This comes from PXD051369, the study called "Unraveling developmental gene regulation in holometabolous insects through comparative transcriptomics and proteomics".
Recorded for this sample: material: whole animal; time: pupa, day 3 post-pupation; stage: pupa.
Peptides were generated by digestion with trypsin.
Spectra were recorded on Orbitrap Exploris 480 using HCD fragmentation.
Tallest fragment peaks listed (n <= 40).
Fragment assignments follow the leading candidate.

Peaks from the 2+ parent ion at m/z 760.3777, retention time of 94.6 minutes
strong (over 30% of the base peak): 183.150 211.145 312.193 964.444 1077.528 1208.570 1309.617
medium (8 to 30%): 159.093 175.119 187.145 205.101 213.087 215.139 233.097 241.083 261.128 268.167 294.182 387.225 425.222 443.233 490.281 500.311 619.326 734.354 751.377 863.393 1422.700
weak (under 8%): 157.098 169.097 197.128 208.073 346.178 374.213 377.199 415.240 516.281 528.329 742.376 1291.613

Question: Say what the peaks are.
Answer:
m/z 183.150: a2
m/z 964.444: y8
m/z 1309.617: y11
m/z 1077.528: y9
m/z 211.145: b2
m/z 312.193: b3
m/z 1208.570: y10
m/z 863.393: y7
m/z 175.119: y1
m/z 619.326: y5
m/z 294.182: b3-H2O
m/z 1422.700: y12
m/z 734.354: y6
m/z 443.233: b4
m/z 215.139: LT internal
m/z 187.145: LT-CO internal
m/z 490.281: y4
m/z 425.222: b4-H2O
m/z 233.097: TM internal
m/z 751.377: precursor-H2O^2
m/z 205.101: TM-CO internal
m/z 415.240: a4
m/z 1291.613: y11-H2O
m/z 197.128: LT-H2O internal
m/z 377.199: y3
m/z 346.178: LTM internal

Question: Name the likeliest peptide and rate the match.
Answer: PLTMLTEDELAMR
Conf.: 99%

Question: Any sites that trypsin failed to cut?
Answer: Zero.

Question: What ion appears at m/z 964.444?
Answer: Identity of m/z 964.444: y8 - the last 8 residues (TEDELAMR), charge 1+.

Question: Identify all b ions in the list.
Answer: b2, b3 and b4.